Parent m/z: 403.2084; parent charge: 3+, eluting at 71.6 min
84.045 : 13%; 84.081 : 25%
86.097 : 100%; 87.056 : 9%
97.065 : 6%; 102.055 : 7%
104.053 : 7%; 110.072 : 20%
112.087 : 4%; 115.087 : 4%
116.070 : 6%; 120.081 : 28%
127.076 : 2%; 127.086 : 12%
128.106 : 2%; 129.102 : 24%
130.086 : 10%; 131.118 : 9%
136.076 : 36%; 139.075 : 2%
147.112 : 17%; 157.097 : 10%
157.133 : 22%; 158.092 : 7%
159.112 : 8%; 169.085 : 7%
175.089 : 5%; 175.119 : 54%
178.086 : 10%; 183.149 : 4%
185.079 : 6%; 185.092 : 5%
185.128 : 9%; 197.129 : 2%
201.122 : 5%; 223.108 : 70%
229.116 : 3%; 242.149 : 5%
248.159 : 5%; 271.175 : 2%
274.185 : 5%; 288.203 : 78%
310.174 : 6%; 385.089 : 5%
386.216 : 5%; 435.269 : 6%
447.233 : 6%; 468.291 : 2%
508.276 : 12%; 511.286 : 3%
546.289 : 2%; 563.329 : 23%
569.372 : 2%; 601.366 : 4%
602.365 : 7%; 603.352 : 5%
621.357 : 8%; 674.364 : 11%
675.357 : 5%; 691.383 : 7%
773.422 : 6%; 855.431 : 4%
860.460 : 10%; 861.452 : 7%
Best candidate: SYPSVNIHYK (confidence 99%)
Theoretical neutral mass: 1206.6033 Da
Share of listed intensity explained: 44%
Residues the ladder does not order: S1-P3, N6-I7
Explained peaks: 84.081 [imm(K-17)] | 86.097 [imm(L/I)] | 87.056 [imm(N)] | 110.072 [imm(H)] | 129.102 [y1-18] | 130.086 [y1-17] | 136.076 [imm(Y)] | 147.112 [y1] | 223.108 [a2] | 310.174 [y2] | 447.233 [y3] | 511.286 [int(PSVNI)] | 674.364 [y5] | 773.422 [y6] | 860.460 [y7]

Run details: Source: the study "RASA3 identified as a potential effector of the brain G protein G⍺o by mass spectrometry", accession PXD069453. Sample source (organism): Mus musculus. Proteins were subjected to digestion with trypsin. The spectra were recorded on Q Exactive Plus.